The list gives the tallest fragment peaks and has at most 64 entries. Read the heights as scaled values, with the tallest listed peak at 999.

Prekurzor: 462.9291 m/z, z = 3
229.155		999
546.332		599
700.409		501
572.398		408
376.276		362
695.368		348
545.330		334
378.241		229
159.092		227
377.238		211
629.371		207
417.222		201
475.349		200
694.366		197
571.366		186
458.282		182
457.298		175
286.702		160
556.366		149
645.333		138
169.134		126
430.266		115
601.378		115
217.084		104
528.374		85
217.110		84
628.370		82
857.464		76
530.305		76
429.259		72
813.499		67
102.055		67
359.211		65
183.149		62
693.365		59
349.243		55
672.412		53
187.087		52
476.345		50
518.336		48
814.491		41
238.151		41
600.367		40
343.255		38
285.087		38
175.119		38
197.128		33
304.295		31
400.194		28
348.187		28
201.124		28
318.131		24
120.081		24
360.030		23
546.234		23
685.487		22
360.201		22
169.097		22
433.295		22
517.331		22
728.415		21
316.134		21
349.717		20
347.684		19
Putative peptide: [TMT6plex]-LNVWDIGGQR
Chance of being right: 99%
Mods: a TMT 6/10/11-plex tag on the N-terminus | Elemental formula: C59[13C]4H100N17[15N]O17 | Monoisotopic mass: 1385.7618 Da | Share of listed intensity explained: 14% | From protein: ADP-ribosylation factor-like protein 3 (Arl3, P37996) | Position in protein: 63-72 | Precursor neutral mass: 1385.765 Da
Ion assignments: {"175.119": "y1", "360.201": "y3", "417.222": "y4", "530.305": "y5", "645.333": "y6", "343.255": "b1", "457.298": "b2", "556.366": "b3", "400.194": "y4-NH3", "528.374": "a3", "159.092": "imm W"}

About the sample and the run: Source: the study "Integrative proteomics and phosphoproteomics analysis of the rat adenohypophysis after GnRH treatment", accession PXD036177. The analysed material came from Rattus norvegicus. Experimental condition: material: adenohypophysis; multiplexed conditions: negative control and GnRH (gonadorelin) treated. Digest: trypsin. Instrument = Q Exactive HF; fragmentation = HCD.